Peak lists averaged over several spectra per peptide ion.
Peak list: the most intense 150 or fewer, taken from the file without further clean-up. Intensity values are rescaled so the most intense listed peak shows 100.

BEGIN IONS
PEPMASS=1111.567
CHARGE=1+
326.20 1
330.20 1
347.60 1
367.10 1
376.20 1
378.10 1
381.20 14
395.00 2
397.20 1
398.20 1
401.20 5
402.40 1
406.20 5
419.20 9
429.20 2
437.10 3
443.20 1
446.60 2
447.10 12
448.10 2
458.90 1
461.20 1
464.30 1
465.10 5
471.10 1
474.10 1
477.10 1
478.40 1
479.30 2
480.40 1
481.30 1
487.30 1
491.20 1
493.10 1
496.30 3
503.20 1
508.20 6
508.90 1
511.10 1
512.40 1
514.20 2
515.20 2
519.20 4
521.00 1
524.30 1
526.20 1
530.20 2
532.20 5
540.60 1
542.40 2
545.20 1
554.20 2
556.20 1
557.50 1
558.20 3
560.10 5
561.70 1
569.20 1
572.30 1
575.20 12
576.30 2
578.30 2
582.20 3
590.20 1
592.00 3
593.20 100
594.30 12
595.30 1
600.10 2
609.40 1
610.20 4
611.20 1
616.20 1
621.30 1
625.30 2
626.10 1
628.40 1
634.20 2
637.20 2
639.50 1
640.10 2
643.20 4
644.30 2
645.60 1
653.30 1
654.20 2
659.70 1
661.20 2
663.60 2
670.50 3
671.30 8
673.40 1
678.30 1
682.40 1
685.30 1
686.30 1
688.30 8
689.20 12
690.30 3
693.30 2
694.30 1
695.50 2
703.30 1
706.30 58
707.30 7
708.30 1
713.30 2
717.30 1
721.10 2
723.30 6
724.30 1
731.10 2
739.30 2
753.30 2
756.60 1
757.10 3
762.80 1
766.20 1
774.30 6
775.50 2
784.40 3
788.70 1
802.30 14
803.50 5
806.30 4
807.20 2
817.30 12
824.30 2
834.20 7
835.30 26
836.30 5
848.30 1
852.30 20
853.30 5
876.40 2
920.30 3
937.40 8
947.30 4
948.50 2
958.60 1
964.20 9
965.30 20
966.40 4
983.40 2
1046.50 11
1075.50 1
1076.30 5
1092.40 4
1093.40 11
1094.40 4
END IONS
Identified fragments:
m/z 381.20: y3
m/z 575.20: y5-H2O
m/z 576.30: y5-H2O+i
m/z 593.20: y5
m/z 594.30: y5+i
m/z 706.30: y6
m/z 707.30: y6+i
m/z 802.30: b7
m/z 817.30: y7-H2O
m/z 835.30: y7
m/z 836.30: y7+i
m/z 937.40: a8
m/z 965.30: b8
m/z 966.40: b8+i
m/z 1093.40: p-H2O
Interpretation: YIELPDAYK
Posterior probability: 99%
Molecular formula: C53H78N10O16
Calculated monoisotopic mass: 1110.5597 Da
Backbone bonds with an ion: 6 of 8
Source protein: CTP synthase (pyrG, P0A7E5)
Residues: 298-306

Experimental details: organism=Escherichia coli. MS2 fragmentation method: CID. Fragment masses are of low resolution, good to about 0.5 m/z.